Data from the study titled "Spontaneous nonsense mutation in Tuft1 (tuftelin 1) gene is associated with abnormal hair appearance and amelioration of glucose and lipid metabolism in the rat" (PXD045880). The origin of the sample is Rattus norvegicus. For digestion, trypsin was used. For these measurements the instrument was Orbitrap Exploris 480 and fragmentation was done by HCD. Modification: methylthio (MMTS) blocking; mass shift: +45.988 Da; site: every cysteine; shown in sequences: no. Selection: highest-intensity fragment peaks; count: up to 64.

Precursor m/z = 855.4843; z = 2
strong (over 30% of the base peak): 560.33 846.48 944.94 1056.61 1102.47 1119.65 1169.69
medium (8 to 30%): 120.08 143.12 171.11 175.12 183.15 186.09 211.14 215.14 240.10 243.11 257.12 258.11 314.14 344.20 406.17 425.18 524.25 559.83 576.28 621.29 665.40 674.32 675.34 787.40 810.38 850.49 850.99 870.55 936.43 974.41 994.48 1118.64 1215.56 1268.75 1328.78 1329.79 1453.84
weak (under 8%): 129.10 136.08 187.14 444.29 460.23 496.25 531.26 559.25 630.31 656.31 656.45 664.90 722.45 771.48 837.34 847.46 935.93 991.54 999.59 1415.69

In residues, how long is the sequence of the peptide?
The peptide has 16 residues.

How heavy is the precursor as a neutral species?
Subtract 1.00728 from the m/z and multiply the result by 2: 1708.954 Da.

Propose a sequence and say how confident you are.
QQGQVLGEVDLVGIVR
ID confidence: almost certain

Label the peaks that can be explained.
y1 175.12 | b2-NH3 240.10 | b2 257.12 | b3 314.14 | b4-NH3 425.18 | y4 444.29 | b5-NH3 524.25 | y6 656.45 | y7 771.48 | parent-H2O++ 846.48 | y8 870.55 | y9 999.59 | y10 1056.61 | y11 1169.69 | y12 1268.75 | y14 1453.84

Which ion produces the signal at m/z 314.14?
m/z 314.14 corresponds to b3, i.e. the first 3 residues (QQG), charge 1+.